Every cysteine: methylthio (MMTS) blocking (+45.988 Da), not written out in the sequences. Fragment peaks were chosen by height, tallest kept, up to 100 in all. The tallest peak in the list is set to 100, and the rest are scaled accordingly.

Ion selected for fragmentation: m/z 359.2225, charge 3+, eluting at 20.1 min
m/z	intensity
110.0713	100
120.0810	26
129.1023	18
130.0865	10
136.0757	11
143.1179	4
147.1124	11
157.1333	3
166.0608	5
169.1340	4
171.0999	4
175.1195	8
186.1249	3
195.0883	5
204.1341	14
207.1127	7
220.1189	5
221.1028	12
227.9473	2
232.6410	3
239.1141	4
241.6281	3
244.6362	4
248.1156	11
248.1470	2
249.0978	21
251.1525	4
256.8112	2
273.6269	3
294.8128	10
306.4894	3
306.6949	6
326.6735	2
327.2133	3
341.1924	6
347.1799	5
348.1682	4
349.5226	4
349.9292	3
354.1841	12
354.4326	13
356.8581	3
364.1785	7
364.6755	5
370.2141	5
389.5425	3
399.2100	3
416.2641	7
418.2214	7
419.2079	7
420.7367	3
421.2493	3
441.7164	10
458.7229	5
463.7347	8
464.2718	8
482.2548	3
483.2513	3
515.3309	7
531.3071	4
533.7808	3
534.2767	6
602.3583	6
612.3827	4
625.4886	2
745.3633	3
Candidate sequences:
- RVAHPVQLR (prob. 0.90)
Modified residues: none
Molecular formula: C47H82N18O11
Precursor error: +4.3 ppm
Intensity explained: 34%
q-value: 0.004
Measured neutral mass: 1074.646 Da
Order not fixed by the main ion series: R1-A3, Q7-L8
Marked peaks: 110.0713 Imm-H, 120.0810 b2-NH3(2+), 175.1195 y1, 232.6410 b4(2+), 306.6949 y5(2+), 327.2133 b3, 416.2641 y3, 464.2718 b4, 515.3309 y4, 612.3827 y5

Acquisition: Sample: Rattus norvegicus. The sample: strain: BXH6 recombinant inbred; material: liver; genotype: wild type. Proteins were cut into peptides with trypsin. Which instrument and fragmentation? Orbitrap Exploris 480 and HCD.